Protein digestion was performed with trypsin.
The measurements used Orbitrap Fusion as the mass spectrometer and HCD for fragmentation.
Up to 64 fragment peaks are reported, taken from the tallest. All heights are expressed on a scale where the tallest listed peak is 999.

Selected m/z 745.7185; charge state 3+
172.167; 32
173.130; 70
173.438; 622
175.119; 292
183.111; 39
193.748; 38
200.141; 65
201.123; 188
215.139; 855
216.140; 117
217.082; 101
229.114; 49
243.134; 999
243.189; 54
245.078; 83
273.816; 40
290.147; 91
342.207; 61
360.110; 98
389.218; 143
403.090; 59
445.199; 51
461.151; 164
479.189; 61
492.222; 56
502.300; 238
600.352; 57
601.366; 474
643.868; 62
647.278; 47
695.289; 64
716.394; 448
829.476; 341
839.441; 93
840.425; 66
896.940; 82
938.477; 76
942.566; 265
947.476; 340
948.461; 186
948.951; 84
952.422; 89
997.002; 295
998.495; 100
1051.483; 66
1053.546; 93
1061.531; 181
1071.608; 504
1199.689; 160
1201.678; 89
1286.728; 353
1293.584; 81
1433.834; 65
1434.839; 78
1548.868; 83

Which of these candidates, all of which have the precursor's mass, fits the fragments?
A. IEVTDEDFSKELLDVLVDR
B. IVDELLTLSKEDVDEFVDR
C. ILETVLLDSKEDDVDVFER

Option A, IEVTDEDFSKELLDVLVDR. b and y ions with a match: 21 for A, 4 for B and 3 for C.

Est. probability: 0.99
Fragment annotation: y(1) = 175.119, y(2) = 290.147, y(3) = 389.218, y(4) = 502.300, y(5) = 601.366, y(6) = 716.394, y(7) = 829.476, y(8) = 942.566, y(9) = 1071.608, y(10) = 1199.689, y(10)(2+) = 600.352, y(11) = 1286.728, y(11)(2+) = 643.868, y(14)(2+) = 839.441, y(15)(2+) = 896.940, y(16)(2+) = 947.476, y(17)(2+) = 997.002, y(18)(2+) = 1061.531, b(2) = 243.134, b(3) = 342.207, b(11) = 1293.584, y(16)-18(2+) = 938.477, a(2) = 215.139, internal VT-28 = 173.130, internal VT-18 = 183.111, internal VT = 201.123, internal TD = 217.082, internal DE = 245.078, internal TDED = 461.151